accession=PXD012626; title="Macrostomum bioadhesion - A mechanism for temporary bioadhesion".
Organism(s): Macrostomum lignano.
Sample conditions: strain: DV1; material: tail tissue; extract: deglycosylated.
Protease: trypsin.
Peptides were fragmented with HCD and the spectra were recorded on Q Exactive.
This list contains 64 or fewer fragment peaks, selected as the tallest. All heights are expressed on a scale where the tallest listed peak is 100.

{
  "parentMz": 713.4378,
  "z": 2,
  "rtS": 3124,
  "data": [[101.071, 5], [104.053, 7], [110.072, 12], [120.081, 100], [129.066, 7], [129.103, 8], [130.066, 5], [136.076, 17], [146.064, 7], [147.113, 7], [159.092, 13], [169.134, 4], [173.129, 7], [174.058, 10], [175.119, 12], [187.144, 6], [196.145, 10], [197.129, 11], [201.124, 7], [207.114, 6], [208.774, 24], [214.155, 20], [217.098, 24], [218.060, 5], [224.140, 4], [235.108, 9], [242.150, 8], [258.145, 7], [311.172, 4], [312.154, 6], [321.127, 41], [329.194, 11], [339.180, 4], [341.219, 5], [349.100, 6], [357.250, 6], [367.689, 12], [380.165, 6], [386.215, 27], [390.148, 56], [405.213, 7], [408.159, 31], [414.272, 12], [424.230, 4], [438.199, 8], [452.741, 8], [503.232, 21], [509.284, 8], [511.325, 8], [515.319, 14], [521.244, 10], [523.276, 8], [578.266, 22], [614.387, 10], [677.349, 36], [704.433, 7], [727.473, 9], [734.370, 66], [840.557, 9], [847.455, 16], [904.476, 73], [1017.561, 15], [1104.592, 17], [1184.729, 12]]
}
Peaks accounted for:
147.11	y(1)
357.25	y(3)
414.27	y(4)
515.32	y(5)
614.39	y(6)
727.47	y(7)
840.56	y(8)
1184.73	y(12)
242.15	b(2)
129.10	y(1)-H2O
224.14	b(2)-H2O
311.17	b(3)-H2O
312.15	b(3)-NH3
101.07	a(1)
214.16	a(2)
704.43	prec-H2O^2+
Best match: QLSSGLLLVTGPLK
Assignment confidence: 90%
Modifications: none; Molecular formula: C65H116N16O19; Mass error: +0.5 ppm; Bond coverage: 8 of 13; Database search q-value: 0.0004; Observed mass: 1424.861 Da; Residues the ladder does not order: Q1-L2, S3-L6, P12-L13